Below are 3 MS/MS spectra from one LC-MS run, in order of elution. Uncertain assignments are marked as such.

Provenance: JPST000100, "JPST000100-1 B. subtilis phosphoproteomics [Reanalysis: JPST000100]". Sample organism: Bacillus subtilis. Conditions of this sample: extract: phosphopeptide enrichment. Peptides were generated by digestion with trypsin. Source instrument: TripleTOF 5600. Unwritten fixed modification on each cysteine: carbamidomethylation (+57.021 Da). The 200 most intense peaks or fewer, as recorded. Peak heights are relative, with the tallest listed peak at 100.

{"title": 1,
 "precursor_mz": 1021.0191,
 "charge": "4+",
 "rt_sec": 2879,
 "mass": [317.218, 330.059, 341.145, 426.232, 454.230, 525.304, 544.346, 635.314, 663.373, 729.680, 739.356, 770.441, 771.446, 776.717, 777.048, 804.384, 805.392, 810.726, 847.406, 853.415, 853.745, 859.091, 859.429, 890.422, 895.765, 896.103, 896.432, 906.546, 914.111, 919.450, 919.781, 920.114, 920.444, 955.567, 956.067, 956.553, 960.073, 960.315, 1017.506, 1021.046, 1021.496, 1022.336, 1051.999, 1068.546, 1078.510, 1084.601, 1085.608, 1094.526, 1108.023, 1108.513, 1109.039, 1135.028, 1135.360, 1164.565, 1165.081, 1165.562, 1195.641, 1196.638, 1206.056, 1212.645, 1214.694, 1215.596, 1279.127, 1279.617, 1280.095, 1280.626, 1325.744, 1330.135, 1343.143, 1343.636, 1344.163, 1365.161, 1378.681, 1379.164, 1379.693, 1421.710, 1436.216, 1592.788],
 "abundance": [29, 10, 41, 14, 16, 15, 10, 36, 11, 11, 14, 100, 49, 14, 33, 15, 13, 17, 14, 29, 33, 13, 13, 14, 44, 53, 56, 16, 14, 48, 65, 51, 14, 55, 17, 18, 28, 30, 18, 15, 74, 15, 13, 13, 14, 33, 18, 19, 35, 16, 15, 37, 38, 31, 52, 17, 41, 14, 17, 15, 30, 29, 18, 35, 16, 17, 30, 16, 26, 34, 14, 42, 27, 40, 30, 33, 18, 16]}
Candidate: YISRDQVSEEETNHERQILTQQALQEGKPENIVAK, fairly high, 90%
Marked peaks: y(3) = 317.218, internal PEN = 341.145, internal PENI = 454.230, y(5) = 544.346, b(5) = 635.314, y(12)^2+ = 663.373, y(7) = 770.441, y(7) isotope = 771.446, b(19)^3+ = 776.717, b(19)^3+ isotope = 777.048, b(22)^3+ = 895.765, b(22)^3+ isotope = 896.103, b(22)^3+ 2nd isotope = 896.432, b(23)^3+ = 919.450, b(23)^3+ isotope = 919.781, b(23)^3+ 2nd isotope = 920.114, b(23)^3+ 3rd isotope = 920.444, y(9) = 955.567, b(9) = 1078.510, y(10) = 1084.601, y(10) isotope = 1085.608, b(18)^2+ = 1108.023, b(19)^2+ = 1164.565, y(11)-NH3 = 1195.641, y(11)-NH3 isotope = 1196.638, y(11) = 1212.645, b(21)^2+ = 1279.127, y(12) = 1325.744, b(22)^2+ = 1343.143, b(22)^2+ isotope = 1343.636, b(23)^2+ = 1378.681

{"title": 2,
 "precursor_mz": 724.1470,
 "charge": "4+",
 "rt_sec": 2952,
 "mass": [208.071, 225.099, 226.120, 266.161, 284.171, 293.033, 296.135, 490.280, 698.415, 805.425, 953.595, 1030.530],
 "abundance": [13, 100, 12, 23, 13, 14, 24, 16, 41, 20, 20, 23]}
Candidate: SHANIGTIGHVDHGKTTLTAAITTVLHK, low, 60%
Marked peaks: b(2) = 225.099, y(2)-H2O = 266.161, y(2) = 284.171, b(3) = 296.135, y(6) = 698.415

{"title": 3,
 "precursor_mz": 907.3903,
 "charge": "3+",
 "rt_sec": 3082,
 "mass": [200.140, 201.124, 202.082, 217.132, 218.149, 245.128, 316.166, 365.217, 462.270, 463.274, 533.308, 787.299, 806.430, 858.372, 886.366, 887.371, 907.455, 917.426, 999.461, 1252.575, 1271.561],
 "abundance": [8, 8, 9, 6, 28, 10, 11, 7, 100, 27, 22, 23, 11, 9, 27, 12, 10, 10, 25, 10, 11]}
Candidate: YDAANHDVISNASCT[+79.9663]TNCLAPFAK, very low, 30% or YDAANHDVISNAS[+79.9663]CTTNCLAPFAK, very low, 25% or YDAANHDVISNASCTT[+79.9663]NCLAPFAK, very low, 25% or YDAANHDVIS[+79.9663]NASCTTNCLAPFAK, very low, 5%
Marked peaks (first sequence): y(2)-H2O = 200.140, y(2)-NH3 = 201.124, internal SN = 202.082, internal PF-CO = 217.132, y(2) = 218.149, internal PF = 245.128, internal APF = 316.166, y(3) = 365.217, y(4) = 462.270, y(4) isotope = 463.274, y(5) = 533.308, b(7) = 787.299, y(7) = 806.430, a(8) = 858.372, b(8) = 886.366, b(8) isotope = 887.371, b(9) = 999.461, b(12) = 1271.561